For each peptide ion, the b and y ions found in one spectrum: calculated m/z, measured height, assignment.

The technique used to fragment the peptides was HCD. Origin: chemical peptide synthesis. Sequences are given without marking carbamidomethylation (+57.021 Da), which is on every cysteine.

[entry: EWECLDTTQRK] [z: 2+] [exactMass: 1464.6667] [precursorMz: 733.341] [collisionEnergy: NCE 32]
# mass,Relative,Ion
147.113,6,y1
303.214,12,y2
316.129,27,b2
317.188,2,y5++
374.701,3,y6++
431.272,13,y3
445.172,11,b3
511.258,32,y8++
532.320,24,y4
575.780,31,y9++
605.202,5,b4
633.368,76,y5
668.819,21,y10++
718.286,2,b5
748.395,100,y6
833.313,2,b6
861.479,66,y7
1021.510,98,y8
1150.552,79,y9
1319.568,4,b10
$$$$

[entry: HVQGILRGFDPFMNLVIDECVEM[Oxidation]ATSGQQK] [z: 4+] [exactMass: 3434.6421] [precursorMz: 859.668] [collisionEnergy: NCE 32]
# mass,Relative,Ion
147.113,19,y1
237.135,34,b2
460.251,17,y4
538.273,28,b14+++
547.283,19,y5
562.304,27,b10++
610.830,29,b11++
648.331,30,y6
684.365,49,b12++
719.368,31,y7
749.885,45,b13++
806.906,100,b14++
863.448,83,b15++
912.983,59,b16++
995.446,23,y9
1027.038,15,b18++
1094.515,17,y10
1123.601,31,b10
1171.575,11,b20++
$$$$

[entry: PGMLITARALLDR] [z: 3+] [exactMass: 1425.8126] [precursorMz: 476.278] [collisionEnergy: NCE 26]
# mass,Relative,Ion
155.081,14,b2
175.119,15,y1
286.122,8,b3
290.146,2,y2
294.179,1,y5++
399.206,5,b4
403.230,4,y3
407.748,1,y7++
420.742,1,b8++
458.272,13,y8++
512.290,2,b5
514.814,23,y9++
571.356,30,y10++
587.351,9,y5
626.858,4,b12++
636.876,35,y11++
665.387,100,y12++
$$$$

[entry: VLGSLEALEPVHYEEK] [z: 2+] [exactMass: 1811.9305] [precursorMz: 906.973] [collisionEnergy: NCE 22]
# mass,Relative,Ion
147.113,8,y1
213.160,9,b2
270.181,2,b3
276.155,19,y2
357.213,10,b4
405.198,10,y3
470.297,11,b5
568.261,18,y4
599.340,17,b6
670.377,28,b7
705.320,18,y5
728.870,6,y12++
772.386,8,y13++
783.461,27,b8
800.896,46,y14++
804.389,2,y6
833.920,4,b15++
857.438,11,y15++
901.441,100,y7
912.504,35,b9
1030.484,49,y8
1108.625,4,b11
1143.568,31,y9
1214.605,33,y10
1245.684,8,b12
1343.648,29,y11
1408.747,5,b13
1456.732,5,y12
1537.790,8,b14
1600.785,6,y14
1666.832,4,b15
$$$$

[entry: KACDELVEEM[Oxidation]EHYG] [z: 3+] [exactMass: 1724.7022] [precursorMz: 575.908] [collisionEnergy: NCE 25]
# mass,Relative,Ion
239.103,5,y2
302.623,3,b5++
326.623,5,y5++
359.165,5,b6++
376.162,7,y3
391.145,3,y6++
408.700,4,b7++
455.666,8,y7++
505.200,12,y8++
505.204,12,y4
604.240,41,b5
652.240,14,y5
717.324,100,b6
781.282,24,y6
816.392,27,b7
910.325,54,y7
945.435,7,b8
1009.393,8,y8
$$$$

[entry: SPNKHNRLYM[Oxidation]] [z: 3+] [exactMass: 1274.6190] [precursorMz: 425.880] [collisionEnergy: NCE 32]
# mass,Relative,Ion
166.053,100,y1
185.092,16,b2
329.117,29,y2
417.720,14,b7++
425.205,35,y6++
474.262,16,b8++
489.253,16,y7++
546.274,40,y8++
555.794,15,b9++
594.801,21,y9++
598.302,9,y4
712.345,40,y5
849.404,51,y6
$$$$